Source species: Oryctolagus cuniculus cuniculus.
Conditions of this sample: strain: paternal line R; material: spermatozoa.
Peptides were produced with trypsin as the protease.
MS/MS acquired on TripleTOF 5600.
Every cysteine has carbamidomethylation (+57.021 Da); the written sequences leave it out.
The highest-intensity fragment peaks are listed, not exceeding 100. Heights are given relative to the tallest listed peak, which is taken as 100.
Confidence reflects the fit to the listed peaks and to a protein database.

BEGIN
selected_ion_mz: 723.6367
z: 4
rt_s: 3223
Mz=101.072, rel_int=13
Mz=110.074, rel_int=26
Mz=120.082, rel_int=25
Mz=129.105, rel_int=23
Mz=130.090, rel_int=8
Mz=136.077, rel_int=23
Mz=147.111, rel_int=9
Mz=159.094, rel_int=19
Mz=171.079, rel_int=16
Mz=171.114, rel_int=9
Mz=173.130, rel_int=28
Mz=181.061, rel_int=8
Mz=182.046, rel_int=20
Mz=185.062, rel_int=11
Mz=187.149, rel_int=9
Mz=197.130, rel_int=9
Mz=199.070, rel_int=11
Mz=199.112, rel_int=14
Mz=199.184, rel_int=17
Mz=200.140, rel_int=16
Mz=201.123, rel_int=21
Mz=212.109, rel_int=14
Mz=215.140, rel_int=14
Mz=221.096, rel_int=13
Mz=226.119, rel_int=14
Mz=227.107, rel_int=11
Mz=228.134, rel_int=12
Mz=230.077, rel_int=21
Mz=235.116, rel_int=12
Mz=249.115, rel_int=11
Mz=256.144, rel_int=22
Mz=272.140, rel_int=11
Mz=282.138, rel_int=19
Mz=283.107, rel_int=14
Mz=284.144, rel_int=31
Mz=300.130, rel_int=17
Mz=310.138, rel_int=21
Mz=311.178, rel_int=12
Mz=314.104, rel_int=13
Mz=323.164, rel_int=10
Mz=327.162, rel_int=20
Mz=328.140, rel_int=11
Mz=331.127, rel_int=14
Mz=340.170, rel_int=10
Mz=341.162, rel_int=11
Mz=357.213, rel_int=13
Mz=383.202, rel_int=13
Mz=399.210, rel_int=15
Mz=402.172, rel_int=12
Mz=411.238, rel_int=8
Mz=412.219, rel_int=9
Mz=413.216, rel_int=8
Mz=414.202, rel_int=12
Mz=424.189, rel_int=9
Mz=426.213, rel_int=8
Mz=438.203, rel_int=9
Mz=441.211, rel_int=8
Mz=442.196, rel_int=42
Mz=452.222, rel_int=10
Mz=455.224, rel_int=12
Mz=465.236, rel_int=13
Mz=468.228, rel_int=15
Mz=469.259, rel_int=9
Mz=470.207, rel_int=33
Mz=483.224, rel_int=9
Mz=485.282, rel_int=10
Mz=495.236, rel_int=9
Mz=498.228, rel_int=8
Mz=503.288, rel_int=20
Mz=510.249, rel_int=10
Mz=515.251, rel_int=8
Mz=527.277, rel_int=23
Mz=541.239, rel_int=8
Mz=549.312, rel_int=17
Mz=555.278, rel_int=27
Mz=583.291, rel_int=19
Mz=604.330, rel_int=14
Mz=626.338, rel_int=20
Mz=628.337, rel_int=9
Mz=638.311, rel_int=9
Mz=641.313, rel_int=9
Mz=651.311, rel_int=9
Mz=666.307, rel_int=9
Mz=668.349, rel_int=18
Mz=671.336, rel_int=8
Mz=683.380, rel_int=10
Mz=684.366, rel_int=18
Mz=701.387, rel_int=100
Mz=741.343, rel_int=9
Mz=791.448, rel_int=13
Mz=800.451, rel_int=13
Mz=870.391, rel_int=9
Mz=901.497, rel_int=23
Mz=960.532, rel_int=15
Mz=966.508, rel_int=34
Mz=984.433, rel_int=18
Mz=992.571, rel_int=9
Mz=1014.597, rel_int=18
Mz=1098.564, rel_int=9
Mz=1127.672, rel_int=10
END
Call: SLQGNPAPWGELATDNIILTVPTENLK (good)
Modifications: none | Cleavages seen: 10 of 26 | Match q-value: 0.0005 | Precursor neutral mass: 2890.518 Da | Order not fixed by the main ion series: S1-L2, Q3-A7, P8-I17, E24-L26
Peak assignments: y6 701.387 | internal-PTEN 442.196 | internal-PWGE 470.207 | a2 173.130 | internal-PTENL 555.278 | y8 901.497 | b2 201.123 | y4 503.288 | W immonium 159.094 | internal-PWGEL 583.291 | y9 1014.597 | b7 668.349 | y6-NH3 684.366 | internal-QGN 300.130 | internal-TDN 331.127 | y5 604.330 | y7 800.451 | y3-NH3 357.213 | Q immonium 101.072 | internal-PWG 341.162 | y6-H2O 683.380 | y10 1127.672 | b5-NH3 483.224 | b7-NH3 651.311 | y1 147.111 | internal-LQGN 413.216